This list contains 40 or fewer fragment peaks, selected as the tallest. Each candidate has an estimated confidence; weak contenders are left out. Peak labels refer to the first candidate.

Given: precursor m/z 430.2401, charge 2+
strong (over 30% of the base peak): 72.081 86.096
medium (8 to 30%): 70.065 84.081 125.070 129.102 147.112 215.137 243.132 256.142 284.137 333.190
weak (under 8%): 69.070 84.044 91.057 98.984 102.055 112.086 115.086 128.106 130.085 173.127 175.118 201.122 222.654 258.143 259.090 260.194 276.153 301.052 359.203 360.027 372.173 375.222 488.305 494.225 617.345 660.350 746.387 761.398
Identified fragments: 86.096 [imm. L/I], 72.081 [imm. V], 215.137 [a2], 147.112 [y1], 129.102 [y1-H2O], 243.132 [b2], 84.081 [imm. K-NH3], 276.153 [y2], 258.143 [y2-H2O], 102.055 [imm. E], 375.222 [y3], 130.085 [y1-NH3], 259.090 [int EE], 372.173 [b3], 746.387 [y6], 617.345 [y5], 84.044 [imm. E-H2O], 488.305 [y4]
Sequence: IEEIVEK 0.99
Elemental formula: C38H66N8O14 | Precursor error: -4.9 ppm | Explained intensity: 63% | Bond coverage: 6 of 6 | From protein: Ribonuclease Y (rny, A0A0K2GHX4) | Observed mass: 858.466 Da | Residues the ladder does not order: none

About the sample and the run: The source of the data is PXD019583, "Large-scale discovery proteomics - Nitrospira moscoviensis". The sample is from Nitrospira moscoviensis. Experimental condition: run type: fraction series; strain: M-1; genome: NZ_CP011801.1; material: cells; medium: NOB mineral salts medium with nitrite; setting: membrane bioreactor, steady state; extract: soluble protein fraction, high pH reversed-phase fractionated; fraction: high pH fraction 1. Cleavage enzyme: trypsin. The instrument in this experiment was Q Exactive.